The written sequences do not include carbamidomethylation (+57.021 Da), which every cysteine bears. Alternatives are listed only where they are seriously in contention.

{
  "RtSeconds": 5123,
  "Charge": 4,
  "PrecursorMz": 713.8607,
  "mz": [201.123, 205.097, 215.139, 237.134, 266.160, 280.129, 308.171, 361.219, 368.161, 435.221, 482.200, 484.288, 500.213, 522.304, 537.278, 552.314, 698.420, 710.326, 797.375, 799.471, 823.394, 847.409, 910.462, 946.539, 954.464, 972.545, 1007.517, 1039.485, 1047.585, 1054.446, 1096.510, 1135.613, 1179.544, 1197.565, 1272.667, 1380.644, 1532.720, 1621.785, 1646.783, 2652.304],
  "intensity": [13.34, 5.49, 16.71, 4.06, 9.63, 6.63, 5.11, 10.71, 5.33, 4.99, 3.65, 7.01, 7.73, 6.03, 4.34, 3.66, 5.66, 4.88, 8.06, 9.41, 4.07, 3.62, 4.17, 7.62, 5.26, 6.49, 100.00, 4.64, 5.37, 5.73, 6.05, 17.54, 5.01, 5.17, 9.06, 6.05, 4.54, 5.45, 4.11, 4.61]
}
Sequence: SILSQDEHETNINVHKPISYADSVR
Confidence in the match: 0.90
Modifications: none | Mass error: +1.3 ppm | Intensity explained: 53% | Bond coverage: 7 of 24 | Species: Schistosoma mansoni | Measured neutral mass: 2851.414 Da | Order not shown by the fragments: S1-I2, L3-V14, S19-D22, S23-R25
Peak identities: 201.123 b2, 237.134 internal VH, 266.160 internal HK, 361.219 y3, 435.221 internal ISYA, 482.200 internal HETN, 797.375 y7, 910.462 y8, 1007.517 y9, 1135.613 y10, 1272.667 y11, 2652.304 y23

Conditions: The sample material stems from Schistosoma mansoni. Conditions of this sample: material: male head; time: adult, 45 days after mouse infection; sex: male. Proteins were subjected to digestion with trypsin.